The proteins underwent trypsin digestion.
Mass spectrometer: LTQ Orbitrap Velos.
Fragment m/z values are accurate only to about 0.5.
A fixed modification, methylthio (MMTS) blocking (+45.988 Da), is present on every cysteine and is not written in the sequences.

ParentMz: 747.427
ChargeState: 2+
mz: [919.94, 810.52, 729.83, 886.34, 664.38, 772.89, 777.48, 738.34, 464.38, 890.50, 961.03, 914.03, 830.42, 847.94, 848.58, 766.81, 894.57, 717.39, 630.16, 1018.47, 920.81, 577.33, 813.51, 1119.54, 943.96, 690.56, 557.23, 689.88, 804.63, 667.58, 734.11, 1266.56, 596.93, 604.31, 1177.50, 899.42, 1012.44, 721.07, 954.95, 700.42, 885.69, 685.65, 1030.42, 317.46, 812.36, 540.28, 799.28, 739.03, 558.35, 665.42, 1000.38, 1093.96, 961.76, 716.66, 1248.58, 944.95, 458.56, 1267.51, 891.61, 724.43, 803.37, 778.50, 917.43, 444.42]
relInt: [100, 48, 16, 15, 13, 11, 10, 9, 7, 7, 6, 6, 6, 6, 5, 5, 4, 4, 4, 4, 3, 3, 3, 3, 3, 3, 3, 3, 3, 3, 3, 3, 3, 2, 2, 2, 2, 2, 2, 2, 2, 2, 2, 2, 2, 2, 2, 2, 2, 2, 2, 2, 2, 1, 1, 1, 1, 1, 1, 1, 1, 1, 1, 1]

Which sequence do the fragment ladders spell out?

Taking the precursor at m/z 747.427 with its charge of 2+, we get a neutral mass of 1492.839 Da.

Series: y; read from: C-terminus; start: water plus a proton (19.018):
y? 464.38: +445.36 = an open gap
y? 577.33: +112.95 = L/I
y? 664.38: +87.05 = S
y? 777.48: +113.10 = L/I
y? 890.50: +113.02 = L/I
y? 1018.47: +127.97 = K/Q
y? 1119.54: +101.07 = T
y? 1266.56: +147.02 = F
From the final y ion to the whole peptide (MH+): 227.29 = maybe A + R, or K/Q + V, or L/I + N; order not shown

b series | from N-terminus | start H+ (1.007):
b? 604.31: +603.30 = an open gap
b? 717.39: +113.08 = L/I
b? 830.42: +113.03 = L/I
b? 1177.50: +347.08 = an open gap
Between the last b ion and the whole peptide (MH+ - H2O): 298.34 = maybe C(+45.99) + C(+45.99)

The complement of y 464.38 lies 147.03 from b 1177.50: F

These singly charged ions give only part of the sequence: [gap 227.29]FT(K/Q)LLSLF[gap 298.34]. Leu and Ile weigh the same, so both are written L.

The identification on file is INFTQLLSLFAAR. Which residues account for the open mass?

IN weighs 227.127, for the gap of 227.29.
AAR weighs 298.175, for the gap of 298.34.
Total: 1492.840 Da calculated, 1492.839 Da from the precursor.

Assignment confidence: secure, 99%
Explained peaks: 464.38: y4; 577.33: y5; 664.38: y6; 777.48: y7; 890.50: y8; 1018.47: y9; 1119.54: y10; 1266.56: y11; 604.31: b5; 717.39: b6; 830.42: b7; 1177.50: b10; 813.51: b7-17; 899.42: b8-18; 738.34: p-18^2; 665.42: y6 isotope; 778.50: y7 isotope; 891.61: y8 isotope; 1267.51: y11 isotope